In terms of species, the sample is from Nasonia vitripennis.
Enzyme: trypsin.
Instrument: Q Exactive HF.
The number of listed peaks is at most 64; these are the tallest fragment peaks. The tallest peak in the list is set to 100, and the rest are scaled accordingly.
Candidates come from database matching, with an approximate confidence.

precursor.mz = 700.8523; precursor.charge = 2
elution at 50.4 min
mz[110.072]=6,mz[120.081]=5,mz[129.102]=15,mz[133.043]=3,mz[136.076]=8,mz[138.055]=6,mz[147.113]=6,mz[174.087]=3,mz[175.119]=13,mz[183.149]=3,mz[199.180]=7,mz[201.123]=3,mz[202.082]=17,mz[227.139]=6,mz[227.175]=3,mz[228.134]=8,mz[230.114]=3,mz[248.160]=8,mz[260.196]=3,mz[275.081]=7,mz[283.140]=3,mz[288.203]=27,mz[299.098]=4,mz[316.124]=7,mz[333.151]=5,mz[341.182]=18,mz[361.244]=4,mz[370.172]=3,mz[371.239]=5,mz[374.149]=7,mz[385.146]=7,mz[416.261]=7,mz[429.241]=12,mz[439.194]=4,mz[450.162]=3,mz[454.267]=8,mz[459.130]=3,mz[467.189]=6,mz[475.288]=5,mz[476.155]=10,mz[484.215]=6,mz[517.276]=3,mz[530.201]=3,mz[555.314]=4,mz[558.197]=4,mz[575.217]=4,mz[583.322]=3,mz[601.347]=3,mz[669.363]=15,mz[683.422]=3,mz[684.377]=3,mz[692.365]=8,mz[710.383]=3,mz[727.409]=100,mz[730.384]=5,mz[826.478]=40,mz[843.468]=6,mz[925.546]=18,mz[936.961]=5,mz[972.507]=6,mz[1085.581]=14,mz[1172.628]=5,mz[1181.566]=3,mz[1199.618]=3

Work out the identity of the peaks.
175.12 y1 +R, 288.20 y2 +I, 517.28 y4 +ND, 727.41 y6 +PI, 826.48 y7 +V, 925.55 y8 +V, 1085.58 y9 +C(+57.02), 1199.62 y10 +N, 202.08 b2 +NS, 316.12 b3 +N, 476.16 b4 +C(+57.02), 710.38 y6-NH3, 454.27 y8-H2O(2+), 299.10 b3-NH3, 459.13 b4-NH3, 558.20 b5-NH3, 174.09 a2, 228.13 int IN, 275.08 int NC(+57.02), 374.15 int NC(+57.02)V, 133.04 immonium C(cam)

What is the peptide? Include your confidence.
NSNC(+57.02)VVPINDIR - very strong
Probable co-eluting peptide: QTSIEIEQLNAR (2+, m/z 701.37): 230.11 b2, 730.38 y6, 843.47 y7, 972.51 y8, 1172.63 y10